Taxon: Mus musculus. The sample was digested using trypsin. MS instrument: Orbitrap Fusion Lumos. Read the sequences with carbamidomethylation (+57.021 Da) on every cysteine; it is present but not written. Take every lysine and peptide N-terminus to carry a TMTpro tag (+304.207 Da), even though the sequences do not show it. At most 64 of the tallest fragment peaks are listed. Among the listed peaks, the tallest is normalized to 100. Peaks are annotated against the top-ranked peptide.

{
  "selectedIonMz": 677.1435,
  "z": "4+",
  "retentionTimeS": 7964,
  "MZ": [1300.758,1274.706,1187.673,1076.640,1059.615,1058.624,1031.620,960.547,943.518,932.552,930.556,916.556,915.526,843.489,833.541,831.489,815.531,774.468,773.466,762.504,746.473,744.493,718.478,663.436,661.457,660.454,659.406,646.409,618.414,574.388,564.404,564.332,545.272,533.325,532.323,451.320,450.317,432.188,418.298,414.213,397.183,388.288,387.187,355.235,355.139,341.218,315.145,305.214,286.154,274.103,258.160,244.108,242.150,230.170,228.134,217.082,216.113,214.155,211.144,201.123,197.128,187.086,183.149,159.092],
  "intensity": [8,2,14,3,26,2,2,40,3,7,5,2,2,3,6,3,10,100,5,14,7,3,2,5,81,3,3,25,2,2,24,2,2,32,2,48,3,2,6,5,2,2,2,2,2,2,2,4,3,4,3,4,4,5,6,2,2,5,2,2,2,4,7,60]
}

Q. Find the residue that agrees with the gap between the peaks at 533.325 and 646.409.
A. Peak-to-peak difference 113.084; matches leucine or isoleucine (L/I), residue mass 113.084.

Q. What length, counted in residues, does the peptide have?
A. Peptide length = 18 residues.

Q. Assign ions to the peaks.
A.
imm. W: 159.092
internal PL-CO: 183.149
internal LS: 201.123
internal PL: 211.144
internal LQ-CO: 214.155
internal GW-CO: 216.113
internal SE: 217.082
internal VQ: 228.134
internal LQ: 242.150
internal GW: 244.108
internal WV-CO: 258.160
internal SEG: 274.103
internal WV: 286.154
cleaved tag: 305.214
internal QW: 315.145
internal VQI: 341.218
internal QIL: 355.235
internal LSEG: 387.187
internal QWV: 414.213
b1: 418.298
y1: 451.320
b2: 533.325
y2: 564.404
a3: 618.414
b3: 646.409
y3: 661.457
y4-H2O: 744.493
a4: 746.473
y4: 762.504
b4: 774.468
y5-H2O: 815.531
y5: 833.541
a5: 932.552
b5-NH3: 943.518
b5: 960.547
a6: 1031.620
y7-H2O: 1058.624
b6: 1059.615
y7: 1076.640
b7: 1187.673
y9-H2O: 1274.706
b8: 1300.758

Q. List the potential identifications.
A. LDLQWVQILSEGWATPLK - very strong

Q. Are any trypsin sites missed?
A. Zero missed sites.

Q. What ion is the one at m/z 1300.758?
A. m/z 1300.758 represents b8, namely the first 8 residues (LDLQWVQI), charge 1+.